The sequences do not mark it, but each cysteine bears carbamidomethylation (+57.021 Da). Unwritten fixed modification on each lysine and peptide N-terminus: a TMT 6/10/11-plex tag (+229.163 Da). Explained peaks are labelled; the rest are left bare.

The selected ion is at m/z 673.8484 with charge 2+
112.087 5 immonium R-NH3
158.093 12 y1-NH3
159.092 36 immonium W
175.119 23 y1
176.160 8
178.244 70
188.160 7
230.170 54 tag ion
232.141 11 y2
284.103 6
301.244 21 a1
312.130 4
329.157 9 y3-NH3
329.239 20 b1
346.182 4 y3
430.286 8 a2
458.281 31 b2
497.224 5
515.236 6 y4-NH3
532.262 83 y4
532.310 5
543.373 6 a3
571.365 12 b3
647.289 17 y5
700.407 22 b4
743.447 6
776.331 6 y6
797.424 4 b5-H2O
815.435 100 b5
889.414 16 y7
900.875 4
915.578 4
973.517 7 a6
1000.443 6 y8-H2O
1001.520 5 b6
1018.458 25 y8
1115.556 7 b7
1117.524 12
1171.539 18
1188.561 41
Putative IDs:
  VELEDWNGR (secure)
Mods: only the fixed ones
Chemical formula: C56[13C]4H92N15[15N]O19
Mass error: -0.5 ppm
Matched intensity: 75%
Bond coverage: 8 of 8
Measured neutral mass: 1345.682 Da
Residues whose order the peaks leave open: none

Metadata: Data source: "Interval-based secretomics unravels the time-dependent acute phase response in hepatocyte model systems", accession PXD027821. Species sampled: Homo sapiens. The sample: material: secretome (cell culture supernatant). The proteins were cleaved with trypsin. Instrument of acquisition: Q Exactive.